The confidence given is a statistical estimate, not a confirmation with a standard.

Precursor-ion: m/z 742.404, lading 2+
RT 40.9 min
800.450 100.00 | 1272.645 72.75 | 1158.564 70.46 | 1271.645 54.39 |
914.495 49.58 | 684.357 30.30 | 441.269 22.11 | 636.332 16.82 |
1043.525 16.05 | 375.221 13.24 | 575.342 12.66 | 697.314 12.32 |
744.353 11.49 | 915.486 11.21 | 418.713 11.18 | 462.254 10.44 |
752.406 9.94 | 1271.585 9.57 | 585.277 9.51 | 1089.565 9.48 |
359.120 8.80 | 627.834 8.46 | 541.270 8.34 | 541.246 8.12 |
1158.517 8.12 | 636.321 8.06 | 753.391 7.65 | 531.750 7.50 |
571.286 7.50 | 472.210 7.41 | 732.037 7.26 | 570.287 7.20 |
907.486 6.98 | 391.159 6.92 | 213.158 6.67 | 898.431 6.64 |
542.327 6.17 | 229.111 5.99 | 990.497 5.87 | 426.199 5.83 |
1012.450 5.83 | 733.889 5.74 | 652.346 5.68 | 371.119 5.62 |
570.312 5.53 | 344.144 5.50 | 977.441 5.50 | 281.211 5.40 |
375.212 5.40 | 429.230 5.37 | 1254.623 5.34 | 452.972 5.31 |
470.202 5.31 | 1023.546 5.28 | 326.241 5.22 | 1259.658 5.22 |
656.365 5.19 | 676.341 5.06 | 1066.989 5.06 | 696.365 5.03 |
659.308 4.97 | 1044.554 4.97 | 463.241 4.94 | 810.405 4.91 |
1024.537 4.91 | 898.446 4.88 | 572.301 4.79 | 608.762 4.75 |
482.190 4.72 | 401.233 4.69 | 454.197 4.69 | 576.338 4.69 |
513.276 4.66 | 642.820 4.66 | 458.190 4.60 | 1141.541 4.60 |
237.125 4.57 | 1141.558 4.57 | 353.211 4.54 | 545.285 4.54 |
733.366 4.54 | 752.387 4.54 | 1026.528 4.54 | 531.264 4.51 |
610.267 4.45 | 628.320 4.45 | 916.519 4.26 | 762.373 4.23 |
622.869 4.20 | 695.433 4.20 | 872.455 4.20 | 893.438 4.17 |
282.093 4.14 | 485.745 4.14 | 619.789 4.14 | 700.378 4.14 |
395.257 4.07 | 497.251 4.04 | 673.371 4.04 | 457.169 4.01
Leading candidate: VIIDENPQLSDIK
Probability: 99%
Chemical formula: C65H110N16O23; Theoretical neutral mass: 1482.7930 Da; Explained intensity: 53%; From protein: BioF2-like acetyltransferase domain-containing protein (NEF87_004335, A0ABY6HXA8); Location: 181-193; Species: Candidatus Lokiarchaeum; Precursor neutral mass: 1482.793 Da
Interpreted peaks: 213.158: b2 | 326.241: b3 | 359.120: internal-DEN | 375.221: y3 | 429.230: internal-LSDI | 441.269: b4 | 462.254: y4 | 513.276: y9-H2O^2+ | 570.312: b5 | 575.342: y5 | 636.332: y11^2+ | 684.357: b6 | 733.889: precursor-NH3^2+ | 800.450: y7 | 914.495: y8 | 1026.528: y9-NH3 | 1043.525: y9 | 1141.541: y10-NH3 | 1158.564: y10 | 1254.623: y11-NH3 | 1271.645: y11 | 1272.645: y11 isotope

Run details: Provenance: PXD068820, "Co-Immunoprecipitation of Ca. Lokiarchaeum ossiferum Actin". The specimen is from Candidatus Lokiarchaeum ossiferum. The sample: material: formaldehyde-crosslinked cell lysate; treatment: anti-Lokiactin antibody pull-down; extract: immunoprecipitation, on-bead digest. The enzyme used for digestion was trypsin. The mass spectrometer was timsTOF HT.